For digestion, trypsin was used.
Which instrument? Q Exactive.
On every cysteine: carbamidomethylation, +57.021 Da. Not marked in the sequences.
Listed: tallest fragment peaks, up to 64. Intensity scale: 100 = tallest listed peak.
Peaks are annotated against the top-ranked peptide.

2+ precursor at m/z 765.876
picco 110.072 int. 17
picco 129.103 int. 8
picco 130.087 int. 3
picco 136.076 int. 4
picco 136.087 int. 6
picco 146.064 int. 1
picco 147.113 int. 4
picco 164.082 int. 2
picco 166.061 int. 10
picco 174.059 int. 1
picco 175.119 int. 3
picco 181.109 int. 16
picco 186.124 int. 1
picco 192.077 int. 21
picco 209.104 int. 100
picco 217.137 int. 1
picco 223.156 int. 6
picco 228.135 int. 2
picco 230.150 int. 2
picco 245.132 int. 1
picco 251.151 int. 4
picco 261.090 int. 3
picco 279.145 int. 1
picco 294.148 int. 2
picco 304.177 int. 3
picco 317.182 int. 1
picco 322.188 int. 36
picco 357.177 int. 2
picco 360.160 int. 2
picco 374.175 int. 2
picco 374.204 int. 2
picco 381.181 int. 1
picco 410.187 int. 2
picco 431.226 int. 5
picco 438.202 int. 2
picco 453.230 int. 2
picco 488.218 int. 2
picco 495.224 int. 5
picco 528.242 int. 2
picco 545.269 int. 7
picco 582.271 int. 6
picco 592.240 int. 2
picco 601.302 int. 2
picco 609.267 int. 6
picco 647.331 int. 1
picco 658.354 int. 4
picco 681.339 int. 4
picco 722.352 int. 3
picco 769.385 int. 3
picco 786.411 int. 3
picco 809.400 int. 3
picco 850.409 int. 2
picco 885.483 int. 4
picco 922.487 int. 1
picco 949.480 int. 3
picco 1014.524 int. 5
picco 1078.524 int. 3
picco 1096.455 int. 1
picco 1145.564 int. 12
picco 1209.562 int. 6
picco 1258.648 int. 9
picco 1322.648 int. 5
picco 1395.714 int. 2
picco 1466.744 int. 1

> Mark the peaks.
y1 +K at 147.113 | y2 +M(ox) at 294.148 | y3 +S at 381.181 | y4 +G at 438.202 | y5 +G at 495.224 | y6 +N at 609.267 | y7 +I at 722.352 | y8 +Q at 850.409 | y9 +V at 949.480 | y10 +E at 1078.524 | y11 +M at 1209.562 | y12 +I at 1322.648 | b2 +AH at 209.104 | b3 +I at 322.188 | b4 +M at 453.230 | b5 +E at 582.271 | b6 +V at 681.339 | b7 +Q at 809.400 | b8 +I at 922.487 | y1-H2O at 129.103 | y1-NH3 at 130.087 | y2-CH4SO at 230.150 | y3-CH4SO at 317.182 | y4-CH4SO at 374.204 | y5-CH4SO at 431.226 | y6-CH4SO at 545.269 | y6-NH3 at 592.240 | y7-CH4SO at 658.354 | y8-CH4SO at 786.411 | y9-CH4SO at 885.483 | y10-CH4SO at 1014.524 | y11-CH4SO at 1145.564 | y12-CH4SO at 1258.648 | y13-CH4SO at 1395.714 | b3-H2O at 304.177 | a2 at 181.109 | internal IM-CO at 217.137 | internal HI-CO at 223.156 | internal VQ at 228.135 | internal IM at 245.132 | internal HI at 251.151 | internal ME at 261.090 | internal EVQ at 357.177 | internal MEV at 360.160 | internal IME at 374.175 | internal MEVQ at 488.218 | imm. H at 110.072

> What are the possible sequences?
AHIMEVQINGGSM(ox)K - 99%

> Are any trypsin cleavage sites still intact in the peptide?
Zero missed sites.

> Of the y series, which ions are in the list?
y1, y2, y3, y4, y5, y6, y7, y8, y9, y10, y11 and y12.

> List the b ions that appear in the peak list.
b2, b3, b4, b5, b6, b7 and b8.